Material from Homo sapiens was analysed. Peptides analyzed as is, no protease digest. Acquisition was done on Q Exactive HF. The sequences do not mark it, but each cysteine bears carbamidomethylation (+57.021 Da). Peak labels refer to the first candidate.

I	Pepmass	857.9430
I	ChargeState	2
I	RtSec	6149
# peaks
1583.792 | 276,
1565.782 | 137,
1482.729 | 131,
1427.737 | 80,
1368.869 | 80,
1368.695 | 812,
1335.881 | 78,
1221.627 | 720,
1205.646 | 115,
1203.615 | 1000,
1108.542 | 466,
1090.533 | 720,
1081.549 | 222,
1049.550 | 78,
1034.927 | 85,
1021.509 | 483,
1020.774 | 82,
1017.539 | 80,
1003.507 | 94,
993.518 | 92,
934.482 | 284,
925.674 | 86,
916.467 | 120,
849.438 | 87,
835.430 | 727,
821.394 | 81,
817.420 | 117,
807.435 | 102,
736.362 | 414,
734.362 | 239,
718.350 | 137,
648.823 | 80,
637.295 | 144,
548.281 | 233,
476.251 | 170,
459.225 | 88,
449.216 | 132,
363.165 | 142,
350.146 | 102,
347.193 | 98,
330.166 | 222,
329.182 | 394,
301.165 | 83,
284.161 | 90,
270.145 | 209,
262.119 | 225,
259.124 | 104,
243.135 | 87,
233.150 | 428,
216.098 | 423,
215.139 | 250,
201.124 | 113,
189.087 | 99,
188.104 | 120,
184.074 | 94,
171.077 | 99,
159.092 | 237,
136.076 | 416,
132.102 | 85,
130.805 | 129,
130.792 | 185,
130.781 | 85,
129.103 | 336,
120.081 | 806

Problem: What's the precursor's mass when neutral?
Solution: Using (m/z − 1.00728) × 2, the mass is 1713.871 Da.

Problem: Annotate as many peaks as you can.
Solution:
132.102  y_1
233.150  y_2
347.193  y_3
1427.737  y_12
189.087  b_2
637.295  b_6
736.362  b_7
835.430  b_8
1021.509  b_9
1108.542  b_10
1221.627  b_11
1368.695  b_12
1482.729  b_13
1583.792  b_14
215.139  y_2-H2O
329.182  y_3-H2O
330.166  y_3-NH3
476.251  y_4-H2O
171.077  b_2-H2O
270.145  b_3-H2O
718.350  b_7-H2O
817.420  b_8-H2O
1003.507  b_9-H2O
1090.533  b_10-H2O
1203.615  b_11-H2O
1565.782  b_14-H2O
807.435  a_8
993.518  a_9
849.438  precursor-NH3++
188.104  int. NT-CO
201.124  int. SL
216.098  int. NT
262.119  int. FN
284.161  int. SVP
350.146  int. PDH
363.165  int. FNT
449.216  int. VPDH
548.281  int. PDHVV
734.362  int. PDHVVW
120.081  imm F
159.092  imm W

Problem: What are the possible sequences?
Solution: TSVPDHVVWSLFNTL - 0.99

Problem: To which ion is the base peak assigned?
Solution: The ion at m/z 1203.615 is b_11-H2O, corresponding to the first 11 residues (TSVPDHVVWSL), charge 1+ after loss of water.